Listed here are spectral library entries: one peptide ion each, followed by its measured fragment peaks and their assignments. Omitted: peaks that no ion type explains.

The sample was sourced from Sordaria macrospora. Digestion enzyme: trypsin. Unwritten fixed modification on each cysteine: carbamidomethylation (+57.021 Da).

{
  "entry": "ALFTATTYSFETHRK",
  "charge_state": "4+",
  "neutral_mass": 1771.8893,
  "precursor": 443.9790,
  "msms": [[157.1338, 100, "a2"], [136.0760, 90, "Imm-Y"], [1067.5303, 89, "y8"], [904.4639, 88, "y7"], [817.4323, 79, "y6"], [452.7370, 61, "y7(2+)"], [670.3633, 54, "y5"], [541.3211, 50, "y4"], [237.1237, 49, "internal TY-CO"], [207.1128, 40, "internal SF-CO"], [1168.5708, 37, "y9"], [185.1285, 33, "b2"], [221.1287, 31, "internal FT-CO"], [231.1131, 28, "internal FT-H2O"], [440.2746, 21, "y3"], [249.1234, 18, "internal FT"], [575.7865, 16, "y9-H2O(2+)"], [129.1027, 14, "y1-H2O"], [303.2143, 13, "y2"], [173.0927, 12, "internal TA"], [235.1086, 12, "internal SF"], [635.3169, 11, "y10(2+)"], [653.3339, 10, "y5-NH3"], [652.3523, 10, "y5-H2O"], [130.0864, 10, "y1-NH3"], [223.1075, 10, "internal YS-CO"], [415.2358, 10, "b4-H2O"], [661.8292, 10, "y11-H2O(2+)"], [145.0968, 10, "internal TA-CO"], [265.1182, 9, "internal TY"], [886.4490, 8, "y7-H2O"], [433.2452, 7, "b4"], [332.1956, 7, "b3"], [251.1035, 7, "internal YS"], [486.2670, 7, "b5-H2O"]]
}
Assignment confidence: 0.99